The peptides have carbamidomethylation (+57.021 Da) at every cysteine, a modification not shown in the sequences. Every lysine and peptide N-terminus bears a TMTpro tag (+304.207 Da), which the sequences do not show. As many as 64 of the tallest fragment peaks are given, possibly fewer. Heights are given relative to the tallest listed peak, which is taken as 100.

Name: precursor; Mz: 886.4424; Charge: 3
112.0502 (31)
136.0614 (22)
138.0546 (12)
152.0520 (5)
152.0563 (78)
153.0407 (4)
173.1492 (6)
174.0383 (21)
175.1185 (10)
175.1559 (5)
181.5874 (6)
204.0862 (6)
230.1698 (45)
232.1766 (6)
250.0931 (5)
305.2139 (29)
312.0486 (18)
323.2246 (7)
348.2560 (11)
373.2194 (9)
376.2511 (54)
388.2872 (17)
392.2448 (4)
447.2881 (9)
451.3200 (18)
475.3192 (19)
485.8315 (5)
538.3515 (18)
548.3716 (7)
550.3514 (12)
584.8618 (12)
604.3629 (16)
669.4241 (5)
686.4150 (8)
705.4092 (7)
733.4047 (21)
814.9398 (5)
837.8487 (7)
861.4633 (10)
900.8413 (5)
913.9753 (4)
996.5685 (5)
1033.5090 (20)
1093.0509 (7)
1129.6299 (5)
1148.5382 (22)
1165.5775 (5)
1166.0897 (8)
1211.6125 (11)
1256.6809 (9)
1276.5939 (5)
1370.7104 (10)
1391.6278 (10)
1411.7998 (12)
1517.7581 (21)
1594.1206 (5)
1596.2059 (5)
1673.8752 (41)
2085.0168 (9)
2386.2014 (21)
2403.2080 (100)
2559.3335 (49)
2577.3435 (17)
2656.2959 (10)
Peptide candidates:
* AVEEQGDDQDS[+79.9663]EKSK: 99%
Mods: phosphorylation on S11
Elemental formula: C89[13C]21H181N22[15N]6O44P
Calculated mass: 2656.3051 Da
Error: +0.1 ppm
Intensity explained: 31%
Bond coverage: 13 of 14
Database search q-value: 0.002
Protein: Heterogeneous nuclear ribonucleoprotein U-like protein 2 (Hnrnpul2, Q00PI9)
Species: Mus musculus
Precursor neutral mass: 2656.305 Da
Order not shown by the fragments: G6-D7
Peaks accounted for: y1 (451.3200); y2 (538.3515); y3^2 (485.8315); y4^2 (550.3514); b1 (376.2511); b2 (475.3192); b3 (604.3629); b4 (733.4047); b5 (861.4633); b7 (1033.5090); b8 (1148.5382); b9 (1276.5939); b10 (1391.6278); y5-98^2 (584.8618); y7-98 (1411.7998); y11-98^2 (913.9753); y13-98 (2085.0168); a1 (348.2560); a4 (705.4092); intact tag (305.2139)

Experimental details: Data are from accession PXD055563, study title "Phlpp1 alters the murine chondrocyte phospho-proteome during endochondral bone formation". The analysed material came from Mus musculus. Sample conditions: material: chondrocytes; extract: phosphopeptide enriched (Fe-NTA); fraction: 02. The enzyme used for digestion was trypsin. Instrument: Orbitrap Fusion Lumos.